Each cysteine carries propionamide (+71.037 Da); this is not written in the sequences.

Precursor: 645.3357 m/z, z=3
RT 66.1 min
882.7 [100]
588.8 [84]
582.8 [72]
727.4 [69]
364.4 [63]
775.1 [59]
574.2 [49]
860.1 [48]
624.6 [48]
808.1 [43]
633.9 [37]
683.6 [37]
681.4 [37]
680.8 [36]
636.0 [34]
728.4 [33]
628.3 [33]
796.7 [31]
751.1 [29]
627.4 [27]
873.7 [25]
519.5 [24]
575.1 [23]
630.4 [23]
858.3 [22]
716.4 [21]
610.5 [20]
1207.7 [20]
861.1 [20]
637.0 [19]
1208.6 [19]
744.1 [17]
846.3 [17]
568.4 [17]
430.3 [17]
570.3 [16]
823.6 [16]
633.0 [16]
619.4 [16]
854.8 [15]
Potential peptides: {"AVPTSLETFGGFPSLSAPR": 0.90}
PTMs: none; Calculated monoisotopic mass: 1932.9945 Da; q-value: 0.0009
What each peak is: {"882.7": "y17++", "727.4": "y7", "364.4": "y7++", "683.6": "y13++", "728.4": "y7 M+1", "796.7": "b16++", "630.4": "y6", "1207.7": "b12", "1208.6": "b12 M+1", "744.1": "b15-H2O++", "568.4": "y11++", "430.3": "y4"}

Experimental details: Experimental condition: run type: fraction series; organism: Methanosaeta and Candidatus Velamenicoccus archaeovorus (enrichment culture); material: cells; medium: methanogenic medium with limonene as carbon source; fraction: gel slice 10. Protein cleavage by trypsin. Mass spectrometer: LTQ Orbitrap Velos. Fragmentation method: CID. Expect fragment mass errors of up to 0.5 m/z.